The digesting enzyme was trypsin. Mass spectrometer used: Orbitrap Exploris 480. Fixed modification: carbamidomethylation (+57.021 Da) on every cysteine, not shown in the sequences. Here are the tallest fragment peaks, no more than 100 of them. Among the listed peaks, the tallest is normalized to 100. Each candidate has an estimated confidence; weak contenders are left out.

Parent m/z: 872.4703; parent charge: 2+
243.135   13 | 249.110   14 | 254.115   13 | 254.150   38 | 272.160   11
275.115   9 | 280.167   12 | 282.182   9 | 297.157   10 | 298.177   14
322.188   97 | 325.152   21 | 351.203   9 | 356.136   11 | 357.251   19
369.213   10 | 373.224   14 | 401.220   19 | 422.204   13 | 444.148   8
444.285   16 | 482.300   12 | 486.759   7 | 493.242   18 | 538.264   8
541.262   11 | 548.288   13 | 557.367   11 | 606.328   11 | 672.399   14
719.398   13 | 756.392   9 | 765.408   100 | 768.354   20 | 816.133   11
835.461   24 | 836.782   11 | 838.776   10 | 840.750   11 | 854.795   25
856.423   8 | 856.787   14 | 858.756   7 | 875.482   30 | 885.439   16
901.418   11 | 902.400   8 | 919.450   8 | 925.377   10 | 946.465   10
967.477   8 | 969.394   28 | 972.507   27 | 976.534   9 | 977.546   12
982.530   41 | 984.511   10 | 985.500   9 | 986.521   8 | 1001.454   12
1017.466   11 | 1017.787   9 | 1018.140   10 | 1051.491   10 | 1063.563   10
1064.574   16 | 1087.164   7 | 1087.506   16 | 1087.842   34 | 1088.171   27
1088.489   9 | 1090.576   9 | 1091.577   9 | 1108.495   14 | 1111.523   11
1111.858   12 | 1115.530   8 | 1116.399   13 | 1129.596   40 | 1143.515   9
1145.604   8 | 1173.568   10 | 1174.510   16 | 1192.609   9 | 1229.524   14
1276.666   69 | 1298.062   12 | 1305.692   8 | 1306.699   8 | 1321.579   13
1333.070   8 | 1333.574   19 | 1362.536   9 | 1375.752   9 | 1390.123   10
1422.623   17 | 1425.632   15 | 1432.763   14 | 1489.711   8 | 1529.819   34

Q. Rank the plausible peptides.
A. TLPGVFFFYDLSPIK, probability 0.99

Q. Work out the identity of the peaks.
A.
| m/z | ion |
|---|---|
| 357.251 | y3 |
| 444.285 | y4 |
| 557.367 | y5 |
| 672.399 | y6 |
| 835.461 | y7 |
| 982.530 | y8 |
| 1129.596 | y9 |
| 1276.666 | y10 |
| 1375.752 | y11 |
| 1432.763 | y12 |
| 1529.819 | y13 |
| 765.408 | y13²⁺ |
| 369.213 | b4 |
| 756.392 | y13-H2O²⁺ |
| 351.203 | b4-H2O |
| 254.150 | PGV internal |
| 280.167 | LSP-H2O internal |
| 298.177 | LSP internal |
| 401.220 | PGVF internal |
| 548.288 | PGVFF internal |

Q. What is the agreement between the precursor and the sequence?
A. A theoretical m/z of 872.4714 puts the error at -1.3 ppm.